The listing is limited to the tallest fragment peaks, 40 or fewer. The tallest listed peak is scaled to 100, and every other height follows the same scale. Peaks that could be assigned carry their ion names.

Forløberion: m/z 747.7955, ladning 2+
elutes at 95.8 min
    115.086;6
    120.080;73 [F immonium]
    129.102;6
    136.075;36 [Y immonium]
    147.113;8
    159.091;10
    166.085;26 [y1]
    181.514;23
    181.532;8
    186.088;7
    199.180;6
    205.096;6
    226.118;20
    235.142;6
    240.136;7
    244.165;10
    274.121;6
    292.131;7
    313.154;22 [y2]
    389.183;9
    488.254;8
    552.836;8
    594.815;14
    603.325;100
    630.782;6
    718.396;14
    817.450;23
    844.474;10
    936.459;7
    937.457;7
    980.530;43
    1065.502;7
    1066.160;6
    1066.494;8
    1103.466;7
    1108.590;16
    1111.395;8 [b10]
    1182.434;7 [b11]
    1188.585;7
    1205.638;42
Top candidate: YGETANEC[+57.0215]GEAFF
Certainty: likely, 70%
Runners-up: other [unlikely, 30%]
Neutral mass: 1493.576 Da

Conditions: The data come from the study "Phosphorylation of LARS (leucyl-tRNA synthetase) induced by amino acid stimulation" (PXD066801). Sample origin: Homo sapiens. Sample conditions: strain: HEK293T; material: cells; genotype: overexpression of FLAG-tagged LARS; extract: anti-FLAG affinity purification, in-gel digest of LARS band. Proteins were proteolysed with trypsin. The experiment used Orbitrap Eclipse as its mass spectrometer.